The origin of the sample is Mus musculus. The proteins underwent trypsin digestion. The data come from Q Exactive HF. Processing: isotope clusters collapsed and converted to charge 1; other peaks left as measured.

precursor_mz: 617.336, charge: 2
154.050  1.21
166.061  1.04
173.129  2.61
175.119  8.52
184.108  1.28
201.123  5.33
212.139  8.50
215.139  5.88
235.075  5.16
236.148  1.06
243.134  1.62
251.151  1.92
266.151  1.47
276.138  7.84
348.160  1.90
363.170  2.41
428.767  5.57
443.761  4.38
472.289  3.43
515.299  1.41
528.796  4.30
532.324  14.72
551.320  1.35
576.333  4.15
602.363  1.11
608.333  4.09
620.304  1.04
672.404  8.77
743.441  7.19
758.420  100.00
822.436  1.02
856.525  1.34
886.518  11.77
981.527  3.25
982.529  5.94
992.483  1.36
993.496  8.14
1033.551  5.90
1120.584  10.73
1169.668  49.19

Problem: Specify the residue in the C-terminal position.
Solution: Arginine [R].

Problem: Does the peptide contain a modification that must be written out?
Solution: Yes, it is modified: oxidation on M3.

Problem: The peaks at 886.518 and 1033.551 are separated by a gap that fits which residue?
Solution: It works out to 147.033, which fits methionine (M) with oxidation (residue mass 147.035).

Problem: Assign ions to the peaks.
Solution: a2+ at 173.129, y1+ at 175.119, b2+ at 201.123, internal SM[+15.9949] at 235.075, internal M[+15.9949]K at 276.138, b3+ at 348.160, internal SM[+15.9949]K at 363.170, y7++ at 443.761, y4-NH3+ at 515.299, y4+ at 532.324, precursor-H2O++ at 608.333, y6+ at 758.420, y7+ at 886.518, y8+ at 1033.551, y9+ at 1120.584

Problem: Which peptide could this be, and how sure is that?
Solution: LSM[+15.9949]KPEPLFR [0.99]

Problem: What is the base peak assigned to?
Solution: Peak at m/z 758.420, assigned y6+: the last 6 residues (PEPLFR), charge 1+.

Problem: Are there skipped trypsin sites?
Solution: No, none.

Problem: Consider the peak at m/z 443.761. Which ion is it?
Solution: The ion y7++ gives the peak at m/z 443.761; it corresponds to the last 7 residues (KPEPLFR), charge 2+.